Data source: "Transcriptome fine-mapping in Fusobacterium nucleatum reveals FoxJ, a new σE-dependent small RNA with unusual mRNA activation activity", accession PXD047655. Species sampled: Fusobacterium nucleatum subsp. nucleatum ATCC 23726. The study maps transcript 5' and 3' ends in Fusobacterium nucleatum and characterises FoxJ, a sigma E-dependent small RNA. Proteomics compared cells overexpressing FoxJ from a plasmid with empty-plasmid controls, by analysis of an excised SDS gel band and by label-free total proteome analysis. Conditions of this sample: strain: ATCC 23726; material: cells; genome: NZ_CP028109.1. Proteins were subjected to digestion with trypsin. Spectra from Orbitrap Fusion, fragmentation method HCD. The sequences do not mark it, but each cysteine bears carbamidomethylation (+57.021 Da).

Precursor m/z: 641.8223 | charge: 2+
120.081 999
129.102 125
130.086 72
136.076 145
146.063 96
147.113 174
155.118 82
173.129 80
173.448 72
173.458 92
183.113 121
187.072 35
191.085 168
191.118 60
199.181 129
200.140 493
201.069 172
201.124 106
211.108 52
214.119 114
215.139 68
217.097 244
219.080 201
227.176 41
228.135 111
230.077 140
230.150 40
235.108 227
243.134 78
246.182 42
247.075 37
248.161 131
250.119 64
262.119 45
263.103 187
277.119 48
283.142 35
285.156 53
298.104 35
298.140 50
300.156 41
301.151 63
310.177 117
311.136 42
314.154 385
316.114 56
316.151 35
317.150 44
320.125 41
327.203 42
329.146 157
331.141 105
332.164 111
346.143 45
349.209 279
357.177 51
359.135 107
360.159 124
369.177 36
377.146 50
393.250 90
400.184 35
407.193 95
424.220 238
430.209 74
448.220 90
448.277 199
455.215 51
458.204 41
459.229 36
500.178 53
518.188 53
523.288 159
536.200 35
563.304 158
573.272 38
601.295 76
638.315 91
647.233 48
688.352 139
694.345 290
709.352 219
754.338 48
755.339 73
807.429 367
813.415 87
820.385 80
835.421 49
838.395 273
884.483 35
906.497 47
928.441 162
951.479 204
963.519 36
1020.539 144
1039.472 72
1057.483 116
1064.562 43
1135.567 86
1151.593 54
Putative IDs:
1. MSLLEADVNYK - 0.99
PTMs: none; Molecular formula: C56H91N13O19S; Monoisotopic mass: 1281.6275 Da; Matched intensity: 30%; Source protein: Signal recognition particle protein (ffh, D5RDD1); Protein's organism: Fusobacterium nucleatum; Residues whose order the peaks leave open: none
Peak labels: 147.11: y1, 310.18: y2, 424.22: y3, 523.29: y4, 638.32: y5, 709.35: y6, 838.40: y7, 951.48: y8, 1064.56: y9, 1151.59: y10, 219.08: b2, 332.16: b3, 129.10: y1-H2O, 130.09: y1-NH3, 407.19: y3-NH3, 820.39: y7-H2O, 201.07: b2-H2O, 314.15: b3-H2O, 191.09: a2, 298.10: int EAD-H2O, 316.11: int EAD, 329.15: int DVN, 400.18: int ADVN, 136.08: Imm-Y